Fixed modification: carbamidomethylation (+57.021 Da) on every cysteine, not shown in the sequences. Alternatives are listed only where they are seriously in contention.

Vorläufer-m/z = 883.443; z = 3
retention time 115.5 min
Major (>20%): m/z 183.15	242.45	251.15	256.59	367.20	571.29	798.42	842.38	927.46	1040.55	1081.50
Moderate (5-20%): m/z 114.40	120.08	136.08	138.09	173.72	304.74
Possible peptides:
1. IHTNFDGGIGSPINNAIENLGFGYK (prob. 90%)
Modified residues: none
Explained intensity: 76%
Bonds covered: 7 of 24
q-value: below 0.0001
Precursor neutral mass: 2647.307 Da
Peak annotations: 367.20 = y(3), 571.29 = y(5), 798.42 = y(7), 927.46 = y(8), 1040.55 = y(9), 251.15 = b(2), 842.38 = b(8), 1081.50 = b(11)-H2O, 120.08 = immonium F, 136.08 = immonium Y

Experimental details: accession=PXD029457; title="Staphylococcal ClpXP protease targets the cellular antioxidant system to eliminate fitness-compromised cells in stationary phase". Species sampled: Staphylococcus aureus. Proteolysis: trypsin. The instrument used was Orbitrap Fusion Lumos.